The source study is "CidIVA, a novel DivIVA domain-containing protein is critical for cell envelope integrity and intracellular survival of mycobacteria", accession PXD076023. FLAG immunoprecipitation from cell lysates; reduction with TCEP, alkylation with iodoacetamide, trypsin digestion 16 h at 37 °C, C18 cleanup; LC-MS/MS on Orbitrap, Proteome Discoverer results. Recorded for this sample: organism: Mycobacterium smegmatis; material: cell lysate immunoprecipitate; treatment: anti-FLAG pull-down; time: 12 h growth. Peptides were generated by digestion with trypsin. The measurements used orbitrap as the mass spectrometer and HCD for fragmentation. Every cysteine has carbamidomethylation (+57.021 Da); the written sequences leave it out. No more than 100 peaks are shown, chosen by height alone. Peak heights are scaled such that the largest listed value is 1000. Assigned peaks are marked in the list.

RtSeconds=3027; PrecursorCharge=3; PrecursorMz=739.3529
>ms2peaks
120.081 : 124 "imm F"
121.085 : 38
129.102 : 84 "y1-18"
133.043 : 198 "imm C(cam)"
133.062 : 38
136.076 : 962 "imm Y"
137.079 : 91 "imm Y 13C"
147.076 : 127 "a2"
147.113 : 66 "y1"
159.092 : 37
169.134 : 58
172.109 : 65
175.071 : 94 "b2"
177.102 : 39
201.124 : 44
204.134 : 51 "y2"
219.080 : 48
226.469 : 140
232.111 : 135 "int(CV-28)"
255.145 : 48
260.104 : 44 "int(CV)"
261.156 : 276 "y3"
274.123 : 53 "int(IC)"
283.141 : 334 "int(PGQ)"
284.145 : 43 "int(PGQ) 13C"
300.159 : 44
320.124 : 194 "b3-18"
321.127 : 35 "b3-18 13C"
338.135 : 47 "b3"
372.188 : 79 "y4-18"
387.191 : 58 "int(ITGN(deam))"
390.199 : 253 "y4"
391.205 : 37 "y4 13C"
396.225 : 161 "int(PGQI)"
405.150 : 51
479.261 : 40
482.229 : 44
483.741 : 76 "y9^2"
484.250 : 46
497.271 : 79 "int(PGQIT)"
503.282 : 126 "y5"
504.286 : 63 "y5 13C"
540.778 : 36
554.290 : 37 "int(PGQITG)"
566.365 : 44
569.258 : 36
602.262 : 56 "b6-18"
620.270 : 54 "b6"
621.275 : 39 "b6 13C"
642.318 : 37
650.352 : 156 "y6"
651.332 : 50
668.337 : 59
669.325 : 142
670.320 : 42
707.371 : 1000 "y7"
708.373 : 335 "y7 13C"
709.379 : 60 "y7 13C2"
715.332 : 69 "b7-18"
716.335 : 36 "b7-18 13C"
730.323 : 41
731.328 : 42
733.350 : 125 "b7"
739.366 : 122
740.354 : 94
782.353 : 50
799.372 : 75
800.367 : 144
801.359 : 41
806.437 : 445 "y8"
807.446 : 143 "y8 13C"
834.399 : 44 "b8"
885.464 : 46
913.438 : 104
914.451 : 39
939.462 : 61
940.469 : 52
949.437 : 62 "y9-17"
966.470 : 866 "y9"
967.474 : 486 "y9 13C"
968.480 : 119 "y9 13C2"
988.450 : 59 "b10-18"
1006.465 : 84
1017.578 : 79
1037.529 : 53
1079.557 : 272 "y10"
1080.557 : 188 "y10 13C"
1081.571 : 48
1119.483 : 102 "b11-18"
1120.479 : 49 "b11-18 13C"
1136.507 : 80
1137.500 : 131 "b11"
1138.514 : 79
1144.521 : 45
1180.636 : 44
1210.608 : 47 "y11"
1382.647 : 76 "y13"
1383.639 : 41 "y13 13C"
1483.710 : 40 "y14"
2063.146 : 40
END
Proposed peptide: SSYPGQITGN(deam)MICVGFLEGGK - 75%; or SSYPGQITGNMICVGFLEGGK with an M+1 precursor - 25%
Either deamidation, or the instrument picked a heavier isotope.
Neutral mass: 2215.037 Da